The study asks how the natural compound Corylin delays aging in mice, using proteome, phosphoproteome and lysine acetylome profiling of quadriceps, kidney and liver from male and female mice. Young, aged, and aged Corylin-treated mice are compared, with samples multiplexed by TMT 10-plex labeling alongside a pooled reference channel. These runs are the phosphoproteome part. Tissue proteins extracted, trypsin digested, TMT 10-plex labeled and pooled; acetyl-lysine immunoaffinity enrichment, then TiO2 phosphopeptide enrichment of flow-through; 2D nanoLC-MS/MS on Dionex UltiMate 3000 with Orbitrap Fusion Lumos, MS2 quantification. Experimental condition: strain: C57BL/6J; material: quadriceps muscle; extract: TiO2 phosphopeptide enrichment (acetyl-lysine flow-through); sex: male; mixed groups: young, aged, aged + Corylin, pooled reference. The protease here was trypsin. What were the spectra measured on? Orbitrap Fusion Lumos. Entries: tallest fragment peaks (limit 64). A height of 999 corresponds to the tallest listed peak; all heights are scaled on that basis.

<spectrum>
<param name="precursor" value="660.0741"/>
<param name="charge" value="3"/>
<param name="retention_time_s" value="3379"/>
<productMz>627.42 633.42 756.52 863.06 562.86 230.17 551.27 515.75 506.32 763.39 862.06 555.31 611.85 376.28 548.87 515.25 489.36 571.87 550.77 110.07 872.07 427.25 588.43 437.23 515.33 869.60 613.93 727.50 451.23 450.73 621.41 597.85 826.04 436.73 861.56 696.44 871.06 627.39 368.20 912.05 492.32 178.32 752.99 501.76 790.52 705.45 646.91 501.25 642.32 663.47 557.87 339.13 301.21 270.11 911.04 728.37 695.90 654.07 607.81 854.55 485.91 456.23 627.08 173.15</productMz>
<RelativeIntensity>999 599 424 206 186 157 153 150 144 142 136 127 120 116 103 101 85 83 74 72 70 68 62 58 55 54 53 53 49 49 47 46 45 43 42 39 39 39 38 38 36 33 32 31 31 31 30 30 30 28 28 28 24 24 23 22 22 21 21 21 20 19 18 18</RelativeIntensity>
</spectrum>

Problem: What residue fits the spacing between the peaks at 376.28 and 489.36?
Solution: The spacing of 113.08 matches leucine or isoleucine (L/I), whose residue mass is 113.08.

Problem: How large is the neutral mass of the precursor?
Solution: Computed: 1977.200 Da. Method: (m/z − 1.00728) × 3.

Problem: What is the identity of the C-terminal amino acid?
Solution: Lysine [K].

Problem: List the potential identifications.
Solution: [TMT6plex]-AGS[Phospho]QVK[TMT6plex]IPAVIK[TMT6plex], confident, 99%

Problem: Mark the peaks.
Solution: y1 +K[TMT6plex] = 376.28, y2 +I = 489.36, y3 +V = 588.43, y5 +PA = 756.52, y6 +I = 869.60, y7^2 +K[TMT6plex] = 613.93, y8^2 +V = 663.47, y9^2 +Q = 727.50, b1 +[TMT6plex]-A = 301.21, b6^2 = 555.31, b7^2 +I = 611.85, b9^2 +PA = 695.90, y11-H3PO4^2 = 790.52, b3-H3PO4 = 427.25, b6-H3PO4^2 = 506.32, b7-H3PO4^2 = 562.86, b9-H3PO4^2 = 646.91, b10-H3PO4^2 = 696.44, b11-H3PO4^2 = 752.99, precursor-H3PO4^3 = 627.42, precursor-H2O^3 = 654.07, tag ion = 230.17

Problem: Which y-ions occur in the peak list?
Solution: y1, y2, y3, y5, y6, y7, y8 and y9.

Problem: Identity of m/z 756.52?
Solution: m/z 756.52 corresponds to y5, i.e. the last 5 residues (PAVIK), charge 1+.

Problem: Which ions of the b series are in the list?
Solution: b1, b6, b7 and b9.